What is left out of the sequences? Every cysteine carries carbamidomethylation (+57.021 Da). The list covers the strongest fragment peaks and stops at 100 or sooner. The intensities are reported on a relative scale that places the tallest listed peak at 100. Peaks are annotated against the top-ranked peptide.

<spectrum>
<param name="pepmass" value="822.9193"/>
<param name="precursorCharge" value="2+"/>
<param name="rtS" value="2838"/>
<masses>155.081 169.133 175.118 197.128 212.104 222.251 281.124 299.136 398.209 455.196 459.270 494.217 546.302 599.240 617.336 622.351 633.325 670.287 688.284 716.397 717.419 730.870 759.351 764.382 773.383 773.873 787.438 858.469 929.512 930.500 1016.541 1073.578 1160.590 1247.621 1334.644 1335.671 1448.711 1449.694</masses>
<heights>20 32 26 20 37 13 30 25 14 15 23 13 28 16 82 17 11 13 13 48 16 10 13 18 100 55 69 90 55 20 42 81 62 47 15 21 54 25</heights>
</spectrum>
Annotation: 175.12 is y1 | 459.27 is y4 | 546.30 is y5 | 617.34 is y6 | 716.40 is y7 | 787.44 is y8 | 858.47 is y9 | 929.51 is y10 | 1016.54 is y11 | 1073.58 is y12 | 1160.59 is y13 | 1247.62 is y14 | 1334.64 is y15 | 1448.71 is y17 | 773.38 is y18 2+ | 197.13 is b2 | 398.21 is b5 | 764.38 is y18-H2O 2+ | 169.13 is a2 | 155.08 is internal-PG | 212.10 is internal-PGG | 299.14 is internal-PGGS
Proposed peptide: VPGGSSSGSAAAVASGQVR [confident, 99%]
Calculated monoisotopic mass: 1643.8227 Da
Bond coverage: 15 of 18
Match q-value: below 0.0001
Protein match: Glutamyl-tRNA(Gln) amidotransferase subunit A (gatA, Q04M41)
Protein positions: 148-166
Protein's organism: Streptococcus pneumoniae
Measured neutral mass: 1643.824 Da
Order not shown by the fragments: G16-V18

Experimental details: The study covers Streptococcus pneumoniae TIGR4 and Streptococcus pneumoniae D39. Conditions of this sample: strain: TIGR4; genotype: wild type; material: cell lysate; extract: size-exclusion fractions 4-5, >10 kDa, SDS-PAGE band. The digestion used trypsin. For these measurements the instrument was Q Exactive HF.